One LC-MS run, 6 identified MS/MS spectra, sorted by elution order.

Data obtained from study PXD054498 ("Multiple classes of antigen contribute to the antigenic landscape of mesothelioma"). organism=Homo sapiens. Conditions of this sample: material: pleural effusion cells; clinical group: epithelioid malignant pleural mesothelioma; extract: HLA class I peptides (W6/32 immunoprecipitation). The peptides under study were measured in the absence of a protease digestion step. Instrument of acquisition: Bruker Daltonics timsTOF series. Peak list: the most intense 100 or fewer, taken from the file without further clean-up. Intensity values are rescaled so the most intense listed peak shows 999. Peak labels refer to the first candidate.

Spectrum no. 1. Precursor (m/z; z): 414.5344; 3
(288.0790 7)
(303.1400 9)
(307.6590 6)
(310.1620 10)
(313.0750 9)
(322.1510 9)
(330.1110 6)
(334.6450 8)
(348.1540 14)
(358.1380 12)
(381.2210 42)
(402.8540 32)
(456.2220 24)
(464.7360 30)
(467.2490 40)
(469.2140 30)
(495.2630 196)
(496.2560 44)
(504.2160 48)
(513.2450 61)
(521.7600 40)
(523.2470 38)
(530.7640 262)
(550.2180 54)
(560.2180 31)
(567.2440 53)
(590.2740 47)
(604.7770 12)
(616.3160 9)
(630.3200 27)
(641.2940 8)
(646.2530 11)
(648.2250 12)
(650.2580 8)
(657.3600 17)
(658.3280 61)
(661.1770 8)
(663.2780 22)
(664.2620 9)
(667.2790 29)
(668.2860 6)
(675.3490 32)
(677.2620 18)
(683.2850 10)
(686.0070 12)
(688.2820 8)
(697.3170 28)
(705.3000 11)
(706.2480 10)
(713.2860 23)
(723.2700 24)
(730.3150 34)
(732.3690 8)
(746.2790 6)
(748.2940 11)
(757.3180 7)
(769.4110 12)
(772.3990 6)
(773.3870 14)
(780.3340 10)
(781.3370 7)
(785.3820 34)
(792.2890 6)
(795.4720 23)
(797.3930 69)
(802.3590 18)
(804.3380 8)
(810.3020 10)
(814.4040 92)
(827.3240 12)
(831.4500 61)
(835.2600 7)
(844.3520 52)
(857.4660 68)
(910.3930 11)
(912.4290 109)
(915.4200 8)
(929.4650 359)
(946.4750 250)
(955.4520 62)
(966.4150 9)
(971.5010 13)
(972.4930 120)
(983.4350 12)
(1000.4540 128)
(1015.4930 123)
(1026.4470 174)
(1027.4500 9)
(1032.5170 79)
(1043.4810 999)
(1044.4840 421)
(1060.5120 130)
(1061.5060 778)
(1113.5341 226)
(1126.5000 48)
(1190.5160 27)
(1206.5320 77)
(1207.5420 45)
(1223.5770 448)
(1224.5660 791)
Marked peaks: 567.2440 = y4; 730.3150 = y5; 844.3520 = y6; 1000.4540 = y7; 1113.5341 = y8; 675.3490 = b5; 831.4500 = b6; 946.4750 = b7; 1060.5120 = b8; 530.7640 = b8²⁺; 550.2180 = y4-NH3; 713.2860 = y5-NH3; 827.3240 = y6-NH3; 983.4350 = y7-NH3; 381.2210 = b3-NH3; 495.2630 = b4-NH3; 658.3280 = b5-NH3; 929.4650 = b7-NH3; 464.7360 = b7-H2O²⁺; 1043.4810 = b8-NH3; 521.7600 = b8-H2O²⁺; 1032.5170 = a8; 1044.4840 = b8-NH3 M+1
Suggested sequence: QLRNYRDNY
Probability: 0.99
Monoisotopic mass: 1240.5949 Da
Source protein: Desmoplakin (DSP, P15924)

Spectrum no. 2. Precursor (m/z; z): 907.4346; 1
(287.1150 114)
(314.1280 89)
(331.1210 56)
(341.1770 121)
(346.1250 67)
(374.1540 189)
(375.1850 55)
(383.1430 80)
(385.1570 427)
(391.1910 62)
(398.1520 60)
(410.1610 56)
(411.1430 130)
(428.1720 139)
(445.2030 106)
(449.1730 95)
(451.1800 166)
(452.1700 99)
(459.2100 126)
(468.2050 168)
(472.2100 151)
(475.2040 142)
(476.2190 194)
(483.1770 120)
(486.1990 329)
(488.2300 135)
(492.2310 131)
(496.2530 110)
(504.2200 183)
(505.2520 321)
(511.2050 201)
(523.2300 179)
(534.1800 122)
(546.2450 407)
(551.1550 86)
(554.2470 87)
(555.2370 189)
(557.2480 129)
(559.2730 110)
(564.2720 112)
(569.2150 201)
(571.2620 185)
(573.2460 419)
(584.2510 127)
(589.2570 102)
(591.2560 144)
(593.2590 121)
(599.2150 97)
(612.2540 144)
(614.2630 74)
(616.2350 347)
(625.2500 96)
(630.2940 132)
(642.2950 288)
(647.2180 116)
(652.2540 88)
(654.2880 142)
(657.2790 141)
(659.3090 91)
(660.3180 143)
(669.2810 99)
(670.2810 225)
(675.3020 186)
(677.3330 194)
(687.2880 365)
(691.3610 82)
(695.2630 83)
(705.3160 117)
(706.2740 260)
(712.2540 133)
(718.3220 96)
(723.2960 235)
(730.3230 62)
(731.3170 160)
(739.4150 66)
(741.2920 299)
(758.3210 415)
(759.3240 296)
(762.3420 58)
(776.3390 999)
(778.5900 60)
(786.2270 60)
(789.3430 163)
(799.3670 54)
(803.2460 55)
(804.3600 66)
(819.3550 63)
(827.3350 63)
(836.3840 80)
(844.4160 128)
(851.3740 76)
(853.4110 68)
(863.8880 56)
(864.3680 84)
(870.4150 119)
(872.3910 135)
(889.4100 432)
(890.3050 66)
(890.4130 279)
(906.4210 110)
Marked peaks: 505.2520 = y5; 677.3330 = y7; 504.2200 = b5; 591.2560 = b6; 705.3160 = b7; 776.3390 = b8; 488.2300 = y5-NH3; 559.2730 = y6-NH3; 659.3090 = y7-H2O; 660.3180 = y7-NH3; 789.3430 = y8-NH3; 385.1570 = b4-H2O; 486.1990 = b5-H2O; 573.2460 = b6-H2O; 687.2880 = b7-H2O; 758.3210 = b8-H2O; 889.4100 = prec-H2O; 759.3240 = b8-H2O M+1; 890.4130 = prec-H2O M+1
Suggested sequence: TETATSNAL
Probability: 0.99
Monoisotopic mass: 906.4294 Da
Source protein: Probable helicase with zinc finger domain (HELZ, P42694)

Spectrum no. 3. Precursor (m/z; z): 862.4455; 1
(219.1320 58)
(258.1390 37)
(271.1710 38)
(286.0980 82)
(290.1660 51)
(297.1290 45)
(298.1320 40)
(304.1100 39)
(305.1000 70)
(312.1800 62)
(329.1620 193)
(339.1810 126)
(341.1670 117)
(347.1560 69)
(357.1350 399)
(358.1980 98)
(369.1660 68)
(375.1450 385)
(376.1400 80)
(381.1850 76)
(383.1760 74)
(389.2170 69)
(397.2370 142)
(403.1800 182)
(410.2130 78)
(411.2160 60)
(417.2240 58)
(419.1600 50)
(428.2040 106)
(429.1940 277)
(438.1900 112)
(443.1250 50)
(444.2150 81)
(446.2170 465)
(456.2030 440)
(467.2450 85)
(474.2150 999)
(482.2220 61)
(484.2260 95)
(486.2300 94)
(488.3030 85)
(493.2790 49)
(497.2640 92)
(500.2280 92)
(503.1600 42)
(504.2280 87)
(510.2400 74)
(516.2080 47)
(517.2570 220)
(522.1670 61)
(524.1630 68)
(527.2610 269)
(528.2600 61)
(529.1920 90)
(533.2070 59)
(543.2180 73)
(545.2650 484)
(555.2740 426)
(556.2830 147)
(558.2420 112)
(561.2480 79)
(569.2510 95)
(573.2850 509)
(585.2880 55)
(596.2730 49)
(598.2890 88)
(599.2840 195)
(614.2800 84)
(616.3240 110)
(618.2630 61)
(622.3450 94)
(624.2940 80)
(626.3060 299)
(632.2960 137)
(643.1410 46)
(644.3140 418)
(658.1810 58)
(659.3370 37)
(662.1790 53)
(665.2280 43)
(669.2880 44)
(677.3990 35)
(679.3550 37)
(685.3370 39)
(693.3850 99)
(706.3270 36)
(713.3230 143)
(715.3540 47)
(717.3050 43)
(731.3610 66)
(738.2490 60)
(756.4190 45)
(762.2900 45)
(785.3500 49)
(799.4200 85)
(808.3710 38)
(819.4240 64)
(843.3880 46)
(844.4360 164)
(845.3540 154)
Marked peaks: 219.1320 = y2; 290.1660 = y3; 488.3030 = y5; 304.1100 = b3; 375.1450 = b4; 474.2150 = b5; 573.2850 = b6; 644.3140 = b7; 731.3610 = b8; 357.1350 = b4-H2O; 456.2030 = b5-H2O; 555.2740 = b6-H2O; 626.3060 = b7-H2O; 713.3230 = b8-H2O; 347.1560 = a4; 446.2170 = a5; 616.3240 = a7; 844.4360 = prec-H2O; 258.1390 = int SAV; 556.2830 = b6-H2O M+1
Suggested sequence: SESAVVASL
Probability: 0.99
Monoisotopic mass: 861.4444 Da
Source protein: Very large A-kinase anchor protein (CRYBG3, Q68DQ2)

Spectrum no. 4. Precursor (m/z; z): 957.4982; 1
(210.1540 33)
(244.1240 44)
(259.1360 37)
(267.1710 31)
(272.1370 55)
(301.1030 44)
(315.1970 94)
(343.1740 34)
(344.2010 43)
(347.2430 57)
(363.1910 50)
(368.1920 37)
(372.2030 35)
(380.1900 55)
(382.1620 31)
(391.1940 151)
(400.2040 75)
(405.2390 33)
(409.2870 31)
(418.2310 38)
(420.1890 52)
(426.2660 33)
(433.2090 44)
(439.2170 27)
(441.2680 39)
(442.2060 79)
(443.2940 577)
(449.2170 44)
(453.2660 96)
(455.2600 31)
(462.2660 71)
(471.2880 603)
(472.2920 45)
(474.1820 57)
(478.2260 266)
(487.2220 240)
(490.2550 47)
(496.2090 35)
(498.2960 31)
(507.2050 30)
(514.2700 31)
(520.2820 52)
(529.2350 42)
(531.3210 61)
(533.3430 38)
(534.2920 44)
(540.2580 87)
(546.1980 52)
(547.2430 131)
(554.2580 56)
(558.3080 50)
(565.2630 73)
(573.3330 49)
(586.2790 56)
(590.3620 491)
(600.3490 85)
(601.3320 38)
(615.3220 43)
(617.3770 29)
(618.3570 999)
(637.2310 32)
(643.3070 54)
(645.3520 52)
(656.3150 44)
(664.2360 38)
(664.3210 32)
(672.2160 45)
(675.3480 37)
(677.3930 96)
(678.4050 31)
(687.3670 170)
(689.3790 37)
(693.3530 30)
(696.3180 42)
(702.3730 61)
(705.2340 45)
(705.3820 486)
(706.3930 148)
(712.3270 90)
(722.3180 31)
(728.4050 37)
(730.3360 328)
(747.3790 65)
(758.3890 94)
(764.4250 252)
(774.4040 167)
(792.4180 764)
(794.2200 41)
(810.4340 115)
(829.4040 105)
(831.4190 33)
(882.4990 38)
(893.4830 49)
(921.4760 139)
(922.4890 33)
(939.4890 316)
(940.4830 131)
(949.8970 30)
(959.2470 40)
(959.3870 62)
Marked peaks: 487.2220 = y4; 586.2790 = y5; 643.3070 = y6; 730.3360 = y7; 829.4040 = y8; 315.1970 = b3; 471.2880 = b5; 618.3570 = b6; 705.3820 = b7; 792.4180 = b8; 712.3270 = y7-H2O; 600.3490 = b6-H2O; 601.3320 = b6-NH3; 687.3670 = b7-H2O; 774.4040 = b8-H2O; 443.2940 = a5; 590.3620 = a6; 677.3930 = a7; 764.4250 = a8; 939.4890 = prec-H2O; 244.1240 = int VSG; 391.1940 = int SGVF; 472.2920 = b5 M+1; 678.4050 = a7 M+1; 706.3930 = b7 M+1; 940.4830 = prec-H2O M+1
Suggested sequence: KVSGVFSSF
Probability: 0.99
Monoisotopic mass: 956.4967 Da
Source protein: Ras and Rab interactor 2 (RIN2, Q8WYP3)

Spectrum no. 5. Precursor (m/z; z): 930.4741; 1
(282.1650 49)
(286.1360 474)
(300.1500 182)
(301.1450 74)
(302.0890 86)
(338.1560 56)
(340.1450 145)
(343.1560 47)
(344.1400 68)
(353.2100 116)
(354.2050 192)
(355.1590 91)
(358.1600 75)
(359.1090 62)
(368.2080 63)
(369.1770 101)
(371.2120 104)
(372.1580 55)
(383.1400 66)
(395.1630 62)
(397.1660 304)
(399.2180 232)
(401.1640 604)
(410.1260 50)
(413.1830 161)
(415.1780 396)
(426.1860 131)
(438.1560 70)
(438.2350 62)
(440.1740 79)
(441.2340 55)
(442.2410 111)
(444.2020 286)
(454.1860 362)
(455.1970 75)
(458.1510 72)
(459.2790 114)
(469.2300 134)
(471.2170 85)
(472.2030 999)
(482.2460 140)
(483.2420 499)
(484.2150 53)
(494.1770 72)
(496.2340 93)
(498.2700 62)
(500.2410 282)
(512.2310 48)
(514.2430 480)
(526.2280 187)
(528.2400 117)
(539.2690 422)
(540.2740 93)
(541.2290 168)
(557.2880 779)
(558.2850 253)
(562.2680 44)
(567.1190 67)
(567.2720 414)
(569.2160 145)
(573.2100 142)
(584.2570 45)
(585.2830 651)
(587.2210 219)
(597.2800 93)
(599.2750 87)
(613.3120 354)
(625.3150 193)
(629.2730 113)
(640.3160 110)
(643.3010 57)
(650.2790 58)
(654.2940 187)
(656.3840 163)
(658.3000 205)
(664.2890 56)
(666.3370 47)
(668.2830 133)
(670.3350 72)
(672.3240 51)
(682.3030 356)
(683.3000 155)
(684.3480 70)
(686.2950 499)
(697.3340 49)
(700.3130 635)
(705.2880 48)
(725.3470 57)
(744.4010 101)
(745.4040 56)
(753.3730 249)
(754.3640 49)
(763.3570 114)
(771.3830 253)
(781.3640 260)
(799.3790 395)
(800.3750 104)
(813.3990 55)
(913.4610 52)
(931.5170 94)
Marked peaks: 459.2790 = y4; 744.4010 = y7; 300.1500 = b3; 415.1780 = b4; 472.2030 = b5; 585.2830 = b6; 700.3130 = b7; 799.3790 = b8; 613.3120 = y6-H2O; 397.1660 = b4-H2O; 454.1860 = b5-H2O; 567.2720 = b6-H2O; 682.3030 = b7-H2O; 781.3640 = b8-H2O; 444.2020 = a5; 557.2880 = a6; 672.3240 = a7; 771.3830 = a8; 913.4610 = prec-NH3; 286.1360 = int LDG; 340.1450 = int ELD-H2O; 358.1600 = int ELD; 399.2180 = int LDGI; 401.1640 = int DGID; 455.1970 = b5-H2O M+1; 558.2850 = a6 M+1; 683.3000 = b7-H2O M+1; 745.4040 = y7 M+1; 800.3750 = b8 M+1
Suggested sequence: GELDGIDVL
Probability: 0.98
Monoisotopic mass: 929.4706 Da
Source protein: Beta-catenin-like protein 1 (CTNNBL1, Q8WYA6)

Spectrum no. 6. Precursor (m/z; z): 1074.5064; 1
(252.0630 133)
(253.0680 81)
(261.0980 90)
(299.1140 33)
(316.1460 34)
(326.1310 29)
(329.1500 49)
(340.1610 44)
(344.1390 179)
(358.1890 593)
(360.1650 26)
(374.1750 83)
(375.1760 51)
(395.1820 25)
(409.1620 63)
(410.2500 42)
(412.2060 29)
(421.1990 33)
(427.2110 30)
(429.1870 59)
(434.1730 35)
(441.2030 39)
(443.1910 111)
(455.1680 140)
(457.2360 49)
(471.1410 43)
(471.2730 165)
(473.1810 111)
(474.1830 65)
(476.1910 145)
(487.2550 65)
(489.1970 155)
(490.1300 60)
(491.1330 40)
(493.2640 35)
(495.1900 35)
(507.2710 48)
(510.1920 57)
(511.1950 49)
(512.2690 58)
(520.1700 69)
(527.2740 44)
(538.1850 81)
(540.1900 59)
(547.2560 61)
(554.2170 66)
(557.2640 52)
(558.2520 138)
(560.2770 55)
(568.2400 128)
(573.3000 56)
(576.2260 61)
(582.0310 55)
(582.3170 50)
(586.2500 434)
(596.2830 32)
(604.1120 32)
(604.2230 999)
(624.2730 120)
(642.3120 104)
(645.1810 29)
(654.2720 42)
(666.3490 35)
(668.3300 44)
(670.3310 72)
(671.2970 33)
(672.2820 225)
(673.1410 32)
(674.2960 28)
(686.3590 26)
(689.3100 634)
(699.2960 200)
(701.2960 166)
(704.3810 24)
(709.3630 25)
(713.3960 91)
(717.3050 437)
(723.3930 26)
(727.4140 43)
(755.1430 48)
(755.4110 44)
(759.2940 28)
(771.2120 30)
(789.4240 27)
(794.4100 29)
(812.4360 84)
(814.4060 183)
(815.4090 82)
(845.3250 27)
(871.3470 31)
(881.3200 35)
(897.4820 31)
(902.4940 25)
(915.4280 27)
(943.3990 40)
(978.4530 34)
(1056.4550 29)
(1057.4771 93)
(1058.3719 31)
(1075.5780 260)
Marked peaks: 358.1890 = y3; 471.2730 = y4; 814.4060 = y7; 261.0980 = b2; 374.1750 = b3; 489.1970 = b4; 604.2230 = b5; 717.3050 = b6; 943.3990 = b8; 699.2960 = b6-H2O; 576.2260 = a5; 689.3100 = a6; 1056.4550 = prec-H2O; 1057.4771 = prec-NH3; 344.1390 = int LDD; 473.1810 = int ELDD; 474.1830 = int ELDD M+1; 815.4090 = y7 M+1
Suggested sequence: MELDDLPEL
Probability: 0.90
Monoisotopic mass: 1073.4951 Da
Source protein: HMG box-containing protein 1 (HBP1, O60381)